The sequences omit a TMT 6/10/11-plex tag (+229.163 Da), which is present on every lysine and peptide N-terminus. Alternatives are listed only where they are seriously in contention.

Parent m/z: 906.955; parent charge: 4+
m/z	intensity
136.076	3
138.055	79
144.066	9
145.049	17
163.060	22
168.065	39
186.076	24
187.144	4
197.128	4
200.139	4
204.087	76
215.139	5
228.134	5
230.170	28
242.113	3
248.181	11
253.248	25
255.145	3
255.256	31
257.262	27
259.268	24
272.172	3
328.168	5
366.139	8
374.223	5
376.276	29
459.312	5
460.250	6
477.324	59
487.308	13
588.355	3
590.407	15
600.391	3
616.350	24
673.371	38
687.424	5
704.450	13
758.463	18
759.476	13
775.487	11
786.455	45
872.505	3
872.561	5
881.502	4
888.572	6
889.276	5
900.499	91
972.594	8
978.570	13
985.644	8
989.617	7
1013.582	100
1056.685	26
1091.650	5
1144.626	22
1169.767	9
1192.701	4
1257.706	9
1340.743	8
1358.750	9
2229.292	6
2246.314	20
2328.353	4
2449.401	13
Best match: SGLEGLNLMLTLAN(+1378.48)ITK, probability 0.90
Formula: C146[13C]8H264N24[15N]2O69S | From protein: p54 protein (p54, O49927) | Species: Pisum sativum | Observed mass: 3623.791 Da | Order not shown by the fragments: S1-G2
Matched peaks: 138.055 [oxonium HexNAc fragment], 144.066 [oxonium HexNAc fragment], 168.065 [oxonium HexNAc-2H2O], 186.076 [oxonium HexNAc-H2O], 187.144 [internal LT-CO], 197.128 [internal LT-H2O], 200.139 [internal LN-CO], 204.087 [oxonium HexNAc], 215.139 [internal LT], 228.134 [internal LN], 230.170 [cleaved tag], 366.139 [oxonium HexHexNAc], 374.223 [b2], 376.276 [y1], 459.312 [a3], 477.324 [y2], 487.308 [b3], 588.355 [a4], 590.407 [y3], 616.350 [b4], 673.371 [b5], 687.424 [y4-NH3], 704.450 [y4], 758.463 [y5-NH3], 775.487 [y5], 786.455 [b6], 872.505 [a7], 888.572 [y6], 900.499 [b7], 972.594 [y7-NH3], 989.617 [y7], 1013.582 [b8], 1144.626 [b9], 1257.706 [b10], 1340.743 [b11-H2O], 1358.750 [b11], 2246.314 [Y0], 2449.401 [Y1]

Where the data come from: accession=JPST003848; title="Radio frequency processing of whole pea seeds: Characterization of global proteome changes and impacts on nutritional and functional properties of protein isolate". Sample species: Lathyrus oleraceus subsp. oleraceus. The peptides result from digestion with trypsin. Spectra from Q Exactive.